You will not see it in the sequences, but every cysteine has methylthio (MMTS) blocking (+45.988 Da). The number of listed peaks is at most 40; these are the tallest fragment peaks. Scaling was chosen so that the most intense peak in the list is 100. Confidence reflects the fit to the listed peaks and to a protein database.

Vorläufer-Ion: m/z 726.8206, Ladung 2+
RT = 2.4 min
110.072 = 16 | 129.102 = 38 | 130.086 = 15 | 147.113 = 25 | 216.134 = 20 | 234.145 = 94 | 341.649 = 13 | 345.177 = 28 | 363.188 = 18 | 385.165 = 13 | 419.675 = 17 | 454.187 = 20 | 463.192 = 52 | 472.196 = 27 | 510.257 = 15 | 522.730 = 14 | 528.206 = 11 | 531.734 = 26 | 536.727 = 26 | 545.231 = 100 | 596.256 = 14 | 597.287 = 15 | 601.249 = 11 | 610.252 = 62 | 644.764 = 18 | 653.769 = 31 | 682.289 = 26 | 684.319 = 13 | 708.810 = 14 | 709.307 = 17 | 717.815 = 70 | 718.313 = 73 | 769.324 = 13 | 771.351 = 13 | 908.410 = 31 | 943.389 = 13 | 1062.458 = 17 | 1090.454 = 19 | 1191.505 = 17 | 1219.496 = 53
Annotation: {"147.113": "y1", "234.145": "y2", "363.188": "y3", "510.257": "y4", "597.287": "y5", "684.319": "y6", "771.351": "y7", "908.410": "y8", "545.231": "b5", "682.289": "b6", "341.649": "b6^2", "769.324": "b7", "385.165": "b7^2", "943.389": "b9", "472.196": "b9^2", "1090.454": "b10", "1219.496": "b11", "610.252": "b11^2", "653.769": "b12^2", "129.102": "y1-H2O", "130.086": "y1-NH3", "216.134": "y2-H2O", "345.177": "y3-H2O", "528.206": "b5-NH3", "419.675": "b8-H2O^2", "463.192": "b9-H2O^2", "536.727": "b10-H2O^2", "601.249": "b11-H2O^2", "644.764": "b12-H2O^2", "1062.458": "a10", "1191.505": "a11", "717.815": "prec-H2O^2", "718.313": "prec-NH3^2", "110.072": "imm. H"}
Suggested sequence: REGSDHSSSFESK
Match probability: 99%
Competing matches: none close
Modified residues: none | Error: -0.7 ppm | Matched intensity: 91% | Cleavages seen: 8 of 12 | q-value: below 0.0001 | Protein's organism: Homo sapiens | Measured neutral mass: 1451.627 Da | Residues whose order the peaks leave open: R1-D5

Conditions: The sample was prepared from Homo sapiens. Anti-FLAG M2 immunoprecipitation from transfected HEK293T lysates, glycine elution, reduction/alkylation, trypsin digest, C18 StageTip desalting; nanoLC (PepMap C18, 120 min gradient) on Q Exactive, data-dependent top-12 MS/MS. Sample conditions: strain: HEK293T; material: cells (anti-FLAG immunoprecipitate); time: 48 h after transfection; extract: glycine eluate, trypsin digest. Protease: trypsin. How were the spectra acquired? On Q Exactive, using HCD.